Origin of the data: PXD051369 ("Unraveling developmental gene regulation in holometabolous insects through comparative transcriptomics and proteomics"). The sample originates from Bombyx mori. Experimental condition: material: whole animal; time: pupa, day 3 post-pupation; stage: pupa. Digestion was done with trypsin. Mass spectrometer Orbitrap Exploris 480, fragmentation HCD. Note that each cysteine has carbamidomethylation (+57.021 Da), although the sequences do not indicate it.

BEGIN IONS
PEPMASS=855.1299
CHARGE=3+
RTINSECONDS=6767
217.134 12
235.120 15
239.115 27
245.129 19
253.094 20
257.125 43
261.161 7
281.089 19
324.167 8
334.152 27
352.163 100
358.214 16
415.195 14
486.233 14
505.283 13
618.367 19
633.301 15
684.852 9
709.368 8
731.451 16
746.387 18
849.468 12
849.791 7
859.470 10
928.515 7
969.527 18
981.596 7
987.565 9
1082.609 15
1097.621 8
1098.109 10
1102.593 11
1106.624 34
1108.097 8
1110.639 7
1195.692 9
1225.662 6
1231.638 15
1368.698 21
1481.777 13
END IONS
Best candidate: VDHPFLFLILHEDKILFAGTHT
Posterior probability: 99%
Alternative assignments: none in contention
Modifications: none | Intensity explained: 88% | Protein: Chymotrypsin inhibitor CI-8A (Q967V9) | Position in protein: 373-394 | Measured neutral mass: 2562.368 Da | Peptide ends: one end was not made by the enzyme | Order not shown by the fragments: V1-H3, P4-L6, F7-L8, G19-T20, H21-T22
Labelled peaks: 352.163 [b3], 257.125 [y2], 1106.624 [y19 2+], 334.152 [b3-H2O], 239.115 [y2-H2O], 1368.698 [y12], 253.094 [internal DH], 618.367 [internal PFLFL], 245.129 [internal PF], 969.527 [b8], 746.387 [y7], 731.451 [internal PFLFLI], 358.214 [internal PFL], 633.301 [y6], 235.120 [internal HP], 1231.638 [y11], 1082.609 [b9], 486.233 [y5], 415.195 [y4], 505.283 [internal PFLF], 1481.777 [y13], 217.134 [internal PF-CO], 1102.593 [y10], 1098.109 [y19-NH3 2+], 859.470 [y8], 1195.692 [b10], 684.852 [y12 2+], 987.565 [y9], 709.368 [b6], 324.167 [a3], 261.161 [internal FL]